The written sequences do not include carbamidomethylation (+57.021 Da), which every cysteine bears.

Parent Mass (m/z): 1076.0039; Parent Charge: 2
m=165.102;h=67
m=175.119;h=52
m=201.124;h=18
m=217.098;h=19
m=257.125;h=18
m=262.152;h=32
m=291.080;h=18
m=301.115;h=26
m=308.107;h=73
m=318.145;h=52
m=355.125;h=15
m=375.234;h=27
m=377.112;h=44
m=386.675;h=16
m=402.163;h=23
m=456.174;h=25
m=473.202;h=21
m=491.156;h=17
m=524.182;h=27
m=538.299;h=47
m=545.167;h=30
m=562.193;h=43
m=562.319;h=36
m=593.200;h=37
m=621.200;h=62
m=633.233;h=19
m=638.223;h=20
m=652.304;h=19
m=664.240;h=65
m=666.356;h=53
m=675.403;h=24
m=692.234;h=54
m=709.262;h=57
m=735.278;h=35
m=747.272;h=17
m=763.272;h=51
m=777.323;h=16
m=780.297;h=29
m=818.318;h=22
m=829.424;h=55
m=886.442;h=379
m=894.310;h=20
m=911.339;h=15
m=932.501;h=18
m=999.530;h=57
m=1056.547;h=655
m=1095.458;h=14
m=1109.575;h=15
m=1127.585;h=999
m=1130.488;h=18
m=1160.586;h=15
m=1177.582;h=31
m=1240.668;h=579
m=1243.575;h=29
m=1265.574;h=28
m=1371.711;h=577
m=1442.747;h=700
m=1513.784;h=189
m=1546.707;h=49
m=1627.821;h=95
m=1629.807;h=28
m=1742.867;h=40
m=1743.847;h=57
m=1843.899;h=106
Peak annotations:
y1	175.119
y2	262.152
y3	375.234
y4	538.299
y5	666.356
y6	829.424
y7	886.442
y8	999.530
y9	1056.547
y10	1127.585
y11	1240.668
y12	1371.711
y13	1442.747
y14	1513.784
y15	1627.821
y16	1742.867
y17	1843.899
b2	308.107
b4	524.182
b5	638.223
b6	709.262
b7	780.297
b8	911.339
b10	1095.458
b12	1265.574
y10-H2O	1109.575
b5-NH3	621.200
b6-NH3	692.234
b7-NH3	763.272
b8-NH3	894.310
LS internal	201.124
NAA internal	257.125
DNA internal	301.115
CTD internal	377.112
TDNA internal	402.163
CTDN internal	491.156
Peptide candidates:
#1 FCTDNAAMIAGLGYQYLSR | 99%
Mods: only the fixed ones | Formula: C94H143N25O29S2 | Calculated monoisotopic mass: 2149.9925 Da | Precursor error: +0.3 ppm | Share of listed intensity explained: 86% | Backbone bonds with an ion: 17 of 18 | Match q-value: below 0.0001 | Protein match: tRNA N6-adenosine threonylcarbamoyltransferase (tsaD, A0A0B7GW34) | Position in protein: 297-315 | Measured neutral mass: 2149.993 Da | Residues whose order the peaks leave open: F1-C2

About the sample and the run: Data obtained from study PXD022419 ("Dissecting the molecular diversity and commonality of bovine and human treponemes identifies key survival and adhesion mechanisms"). The sample: organism: Treponema phagedenis; material: cell pellet. Proteins were proteolysed with trypsin. The mass spectrometer was Q Exactive.